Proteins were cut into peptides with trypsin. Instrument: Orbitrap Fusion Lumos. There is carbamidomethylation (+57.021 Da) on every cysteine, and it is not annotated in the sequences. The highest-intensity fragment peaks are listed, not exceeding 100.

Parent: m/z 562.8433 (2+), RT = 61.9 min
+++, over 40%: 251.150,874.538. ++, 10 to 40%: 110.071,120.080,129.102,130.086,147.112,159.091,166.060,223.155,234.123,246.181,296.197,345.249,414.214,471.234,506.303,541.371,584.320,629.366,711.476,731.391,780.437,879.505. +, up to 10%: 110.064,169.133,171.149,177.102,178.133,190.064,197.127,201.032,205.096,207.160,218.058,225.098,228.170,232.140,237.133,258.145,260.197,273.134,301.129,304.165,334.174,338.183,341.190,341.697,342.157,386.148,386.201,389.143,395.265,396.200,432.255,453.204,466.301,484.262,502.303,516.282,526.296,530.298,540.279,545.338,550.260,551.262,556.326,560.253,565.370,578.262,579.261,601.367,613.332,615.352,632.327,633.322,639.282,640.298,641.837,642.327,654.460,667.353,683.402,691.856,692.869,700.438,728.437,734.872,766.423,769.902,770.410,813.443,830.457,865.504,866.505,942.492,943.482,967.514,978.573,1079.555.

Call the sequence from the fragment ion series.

Precursor at m/z 562.8433 and 2+, hence neutral mass 1123.672 Da.

Here is the y series, read from the C-terminus and starting from water plus a proton (19.018):
y1 147.112: +128.094 = K
y2 246.181: +99.069 = V
y3 345.249: +99.068 = V
y5 541.371: +196.122 = a gap that fits P + V (order open)
y6 654.460: +113.089 = L/I
y7 711.476: +57.016 = G
y8 874.538: +163.062 = Y
From: last y ion; to: whole peptide (MH+); difference: 250.14 = a gap that fits H + L/I (order open)

Beginning at a proton (1.007), read the b ions from the N-terminus:
b2 251.150: +250.143 = a gap that fits H + L/I (order open)
b3 414.214: +163.064 = Y
b4 471.234: +57.020 = G
b5 584.320: +113.086 = L/I
b7 780.437: +196.117 = a gap that fits P + V (order open)
b8 879.505: +99.068 = V
b9 978.573: +99.068 = V
Last b ion to MH+ minus water: 128.10 = K

These steps get as far as [250.143 Da]YGL[196.117 Da]VVK, leaving the gaps open. L = Leu or Ile.

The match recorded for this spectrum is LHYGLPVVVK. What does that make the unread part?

- LH: calculated 250.143, observed 250.143
- PV: calculated 196.121, observed 196.117
Calculated mass 1123.675 Da; observed 1123.672 Da.

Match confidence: high
Peaks accounted for: {"imm. H": 110.07, "y(1)-H2O+": 129.10, "y(1)-NH3+": 130.09, "y(1)+": 147.11, "PV-CO internal": 169.13, "PV internal": 197.13, "a(2)+": 223.16, "y(2)-H2O+": 228.17, "y(2)+": 246.18, "b(2)+": 251.15, "HY-CO internal": 273.13, "PVV internal": 296.20, "HY internal": 301.13, "YGL internal": 334.17, "b(6)++": 341.19, "y(3)+": 345.25, "PVVV internal": 395.27, "b(3)-H2O+": 396.20, "b(3)+": 414.21, "b(4)+": 471.23, "y(9)++": 506.30, "y(5)+": 541.37, "a(5)+": 556.33, "b(5)+": 584.32, "y(6)+": 654.46, "y(7)+": 711.48, "b(7)+": 780.44, "y(8)+": 874.54, "b(8)+": 879.51, "b(9)+": 978.57}
Further peaks fit a co-eluting peptide: FGVVGFHESLSHELK (3+, m/z 562.62): b(2)+ 205.10, y(2)+ 260.20, b(3)+ 304.17, y(4)+ 526.30, y(5)+ 613.33, y(7)+ 813.44, y(8)+ 942.49